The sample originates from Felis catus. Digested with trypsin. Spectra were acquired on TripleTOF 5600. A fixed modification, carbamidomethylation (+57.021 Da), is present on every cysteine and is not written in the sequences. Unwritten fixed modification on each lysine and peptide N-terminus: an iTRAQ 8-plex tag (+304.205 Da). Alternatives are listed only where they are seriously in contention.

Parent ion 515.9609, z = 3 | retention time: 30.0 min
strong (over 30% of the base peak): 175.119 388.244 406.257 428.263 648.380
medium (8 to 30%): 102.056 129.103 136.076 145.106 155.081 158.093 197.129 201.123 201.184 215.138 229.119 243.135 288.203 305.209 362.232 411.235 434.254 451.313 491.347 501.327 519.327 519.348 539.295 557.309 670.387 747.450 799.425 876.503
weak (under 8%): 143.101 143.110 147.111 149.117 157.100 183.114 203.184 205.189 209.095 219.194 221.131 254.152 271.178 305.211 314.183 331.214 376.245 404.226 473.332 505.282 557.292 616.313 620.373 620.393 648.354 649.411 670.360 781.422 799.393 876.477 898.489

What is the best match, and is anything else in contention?
TLEVEIEPGVR - 99%

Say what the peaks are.
* 102.056 = imm(E)
* 155.081 = internal PG
* 158.093 = y1-NH3
* 175.119 = y1
* 201.123 = internal EV-CO
* 215.138 = internal LE-CO
* 229.119 = internal EV
* 243.135 = internal LE
* 254.152 = internal PGV
* 305.211 = tag ion
* 314.183 = y3-NH3
* 331.214 = y3
* 406.257 = b1
* 411.235 = y4-NH3
* 428.263 = y4
* 491.347 = a2
* 501.327 = b2-H2O
* 519.348 = b2
* 539.295 = y5-H2O
* 557.309 = y5
* 620.393 = a3
* 648.380 = b3
* 670.387 = y6
* 747.450 = b4
* 781.422 = y7-H2O
* 799.425 = y7
* 876.503 = b5
* 898.489 = y8

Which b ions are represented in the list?
b1, b2, b3, b4 and b5.